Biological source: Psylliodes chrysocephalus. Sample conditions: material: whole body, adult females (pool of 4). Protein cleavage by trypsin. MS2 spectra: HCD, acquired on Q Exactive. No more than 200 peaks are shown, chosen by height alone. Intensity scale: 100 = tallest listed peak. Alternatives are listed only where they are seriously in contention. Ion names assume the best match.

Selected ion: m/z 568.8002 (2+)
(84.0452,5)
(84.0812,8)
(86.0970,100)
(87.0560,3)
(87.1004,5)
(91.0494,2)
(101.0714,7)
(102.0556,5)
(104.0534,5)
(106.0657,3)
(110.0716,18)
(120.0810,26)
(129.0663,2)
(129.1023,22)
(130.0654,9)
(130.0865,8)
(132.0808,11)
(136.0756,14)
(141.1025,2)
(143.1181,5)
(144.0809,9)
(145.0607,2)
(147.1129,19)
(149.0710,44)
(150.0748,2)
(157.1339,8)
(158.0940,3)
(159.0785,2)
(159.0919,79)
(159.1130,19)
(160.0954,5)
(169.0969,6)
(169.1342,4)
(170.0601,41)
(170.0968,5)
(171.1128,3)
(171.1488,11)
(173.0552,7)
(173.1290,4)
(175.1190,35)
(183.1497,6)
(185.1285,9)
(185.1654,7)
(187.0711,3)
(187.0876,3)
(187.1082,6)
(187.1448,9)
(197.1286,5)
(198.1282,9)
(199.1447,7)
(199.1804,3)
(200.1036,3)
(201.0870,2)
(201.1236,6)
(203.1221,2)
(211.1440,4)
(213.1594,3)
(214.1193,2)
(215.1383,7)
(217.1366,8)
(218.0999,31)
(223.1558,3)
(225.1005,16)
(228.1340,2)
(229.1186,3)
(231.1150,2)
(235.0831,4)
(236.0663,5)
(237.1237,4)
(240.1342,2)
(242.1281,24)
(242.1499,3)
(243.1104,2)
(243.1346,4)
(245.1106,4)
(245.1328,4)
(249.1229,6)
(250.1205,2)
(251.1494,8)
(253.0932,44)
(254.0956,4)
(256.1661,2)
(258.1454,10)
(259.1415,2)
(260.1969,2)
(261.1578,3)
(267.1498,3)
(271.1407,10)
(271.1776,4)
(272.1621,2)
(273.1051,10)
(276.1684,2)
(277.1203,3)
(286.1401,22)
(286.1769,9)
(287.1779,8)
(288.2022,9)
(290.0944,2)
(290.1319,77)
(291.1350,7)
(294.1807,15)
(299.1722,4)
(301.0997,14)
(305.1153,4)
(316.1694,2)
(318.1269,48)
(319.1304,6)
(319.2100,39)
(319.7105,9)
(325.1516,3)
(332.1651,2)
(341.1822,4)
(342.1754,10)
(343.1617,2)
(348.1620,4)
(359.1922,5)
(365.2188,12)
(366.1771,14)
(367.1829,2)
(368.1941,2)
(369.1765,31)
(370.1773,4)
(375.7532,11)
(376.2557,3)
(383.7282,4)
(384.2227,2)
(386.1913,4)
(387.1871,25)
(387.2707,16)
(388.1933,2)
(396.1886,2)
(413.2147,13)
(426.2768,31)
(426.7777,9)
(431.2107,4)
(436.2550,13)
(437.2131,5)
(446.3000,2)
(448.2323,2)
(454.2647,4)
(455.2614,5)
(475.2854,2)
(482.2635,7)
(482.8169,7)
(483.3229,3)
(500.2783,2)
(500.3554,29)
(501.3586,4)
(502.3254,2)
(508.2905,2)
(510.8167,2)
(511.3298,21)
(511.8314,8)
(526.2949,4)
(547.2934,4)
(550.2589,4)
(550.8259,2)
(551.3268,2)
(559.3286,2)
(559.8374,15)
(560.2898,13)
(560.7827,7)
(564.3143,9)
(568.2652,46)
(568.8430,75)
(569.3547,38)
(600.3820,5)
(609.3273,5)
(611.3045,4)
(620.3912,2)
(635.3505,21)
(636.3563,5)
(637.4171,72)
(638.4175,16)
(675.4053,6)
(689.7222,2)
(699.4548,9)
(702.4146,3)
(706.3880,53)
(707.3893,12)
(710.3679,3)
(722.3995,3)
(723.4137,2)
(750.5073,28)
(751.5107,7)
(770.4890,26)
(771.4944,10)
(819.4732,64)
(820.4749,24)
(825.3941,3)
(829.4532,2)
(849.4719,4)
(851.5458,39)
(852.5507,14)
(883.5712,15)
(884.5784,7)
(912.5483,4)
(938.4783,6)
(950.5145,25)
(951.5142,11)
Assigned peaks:
84.0452	Imm-Q-NH3
84.0812	Imm-K-NH3
86.0970	Imm-L/I
87.1004	Imm-L/I 13C
101.0714	Imm-Q
104.0534	Imm-M
120.0810	Imm-F
129.1023	y1-H2O
130.0865	y1-NH3
147.1129	y1
159.0919	Imm-W
160.0954	Imm-W 13C
256.1661	internal IAA
271.1407	internal AAQ
276.1684	y2-H2O
290.1319	a2
291.1350	a2 13C
294.1807	y2
316.1694	internal MIA
318.1269	b2
319.1304	b2 13C
342.1754	internal AAQA
365.2188	y3
384.2227	internal IAAQ
431.2107	b3
436.2550	y4
560.2898	parent-NH3^2+
564.3143	y5
635.3505	y6
636.3563	y6 13C
706.3880	y7
707.3893	y7 13C
819.4732	y8
820.4749	y8 13C
950.5145	y9
951.5142	y9 13C
Best match: WMIAAQAAFK - 99%
Mass error: +0.9 ppm; Share of listed intensity explained: 33%; Backbone bonds with an ion: 9 of 9; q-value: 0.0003; Species: Psylliodes chrysocephalus; Neutral mass: 1135.586 Da
Probable second peptide in the scan: DGLTIHLVIR (2+), giving b2 173.0552, y1 175.1190, b3 286.1401, y2 288.2022, b4 387.1871, y3 387.2707, y4 500.3554, y5 637.4171, y7 851.5458